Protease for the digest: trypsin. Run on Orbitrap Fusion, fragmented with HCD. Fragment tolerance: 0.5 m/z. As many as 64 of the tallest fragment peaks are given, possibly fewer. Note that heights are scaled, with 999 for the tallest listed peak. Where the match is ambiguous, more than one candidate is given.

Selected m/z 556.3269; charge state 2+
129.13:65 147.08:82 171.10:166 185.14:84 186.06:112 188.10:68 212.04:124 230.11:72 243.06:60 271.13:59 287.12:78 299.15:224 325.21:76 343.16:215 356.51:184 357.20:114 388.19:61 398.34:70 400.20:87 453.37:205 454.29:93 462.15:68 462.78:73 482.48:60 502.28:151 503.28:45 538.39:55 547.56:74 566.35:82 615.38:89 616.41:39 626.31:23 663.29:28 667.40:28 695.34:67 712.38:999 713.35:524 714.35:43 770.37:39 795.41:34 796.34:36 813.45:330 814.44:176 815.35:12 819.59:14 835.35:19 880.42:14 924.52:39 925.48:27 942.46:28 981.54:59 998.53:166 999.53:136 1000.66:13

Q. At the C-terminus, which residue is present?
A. Lysine, K.

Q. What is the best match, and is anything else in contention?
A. LGQTPLNQLK
Estimated confidence: very high

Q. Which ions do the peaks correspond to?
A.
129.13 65 y1-H2O
147.08 82 y1
171.10 166 b2
185.14 84 ?
186.06 112 ?
188.10 68 ?
212.04 124 ?
230.11 72 ?
243.06 60 y2-NH3
271.13 59 a3
287.12 78 ?
299.15 224 b3
325.21 76 ?
343.16 215 ?
356.51 184 ?
357.20 114 y6²⁺
388.19 61 y3
398.34 70 ?
400.20 87 b4
453.37 205 ?
454.29 93 ?
462.15 68 ?
462.78 73 ?
482.48 60 ?
502.28 151 y4
503.28 45 y4 isotope
538.39 55 ?
547.56 74 ?
566.35 82 ?
615.38 89 y5
616.41 39 y5 isotope
626.31 23 ?
663.29 28 ?
667.40 28 ?
695.34 67 y6-NH3
712.38 999 y6
713.35 524 y6 isotope
714.35 43 ?
770.37 39 ?
795.41 34 y7-H2O
796.34 36 y7-NH3
813.45 330 y7
814.44 176 y7 isotope
815.35 12 ?
819.59 14 ?
835.35 19 b8-NH3
880.42 14 ?
924.52 39 y8-NH3
925.48 27 y8-NH3 isotope
942.46 28 ?
981.54 59 y9-NH3
998.53 166 y9
999.53 136 ?
1000.66 13 ?